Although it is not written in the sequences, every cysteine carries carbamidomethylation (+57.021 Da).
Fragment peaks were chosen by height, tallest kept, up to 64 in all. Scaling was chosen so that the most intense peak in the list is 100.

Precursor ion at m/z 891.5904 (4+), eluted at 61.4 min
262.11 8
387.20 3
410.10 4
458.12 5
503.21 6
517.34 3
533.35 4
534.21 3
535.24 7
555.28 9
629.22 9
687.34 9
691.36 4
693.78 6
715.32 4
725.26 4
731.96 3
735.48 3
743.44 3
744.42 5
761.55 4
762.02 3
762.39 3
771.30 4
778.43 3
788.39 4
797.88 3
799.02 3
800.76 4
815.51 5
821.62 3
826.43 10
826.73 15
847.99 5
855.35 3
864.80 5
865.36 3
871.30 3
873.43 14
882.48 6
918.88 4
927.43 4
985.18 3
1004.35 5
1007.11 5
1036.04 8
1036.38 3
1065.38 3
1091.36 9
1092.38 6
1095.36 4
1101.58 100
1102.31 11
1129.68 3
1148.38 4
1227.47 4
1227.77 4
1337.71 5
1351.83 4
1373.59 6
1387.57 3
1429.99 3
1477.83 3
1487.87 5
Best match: TCPVSCGVCGEECVDTHNDCPGWAADGQCHK
Confidence in the match: 99%
Also possible: n/a
Theoretical neutral mass: 3562.3523 Da
Intensity explained: 37%
Backbone bonds with an ion: 6 of 30
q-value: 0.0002
Order taken from the database: T1-C2, P3-V4, S5-C6, G7-D15, T16-A24, A25-D26, G27-K31
Fragment ions: 262.11 (b2) | 458.12 (b4) | 555.28 (y4-NH3) | 629.22 (y5) | 687.34 (b6-H2O) | 815.51 (y7) | 927.43 (y16^2+) | 1101.58 (y29^3+) | 1429.99 (y25^2+)

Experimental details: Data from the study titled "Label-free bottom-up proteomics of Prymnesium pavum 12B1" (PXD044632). In terms of species, the sample is from Prymnesium parvum. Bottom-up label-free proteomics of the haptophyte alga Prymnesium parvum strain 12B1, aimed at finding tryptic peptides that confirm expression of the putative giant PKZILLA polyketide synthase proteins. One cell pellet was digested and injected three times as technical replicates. Sample details: strain: 12B1; material: lyophilized cell pellet; extract: tryptic peptides (urea/SDS lysate). The protease used was trypsin. Tandem mass spectra were obtained on Orbitrap Fusion by means of CID fragmentation. Fragment m/z values are accurate only to about 0.5.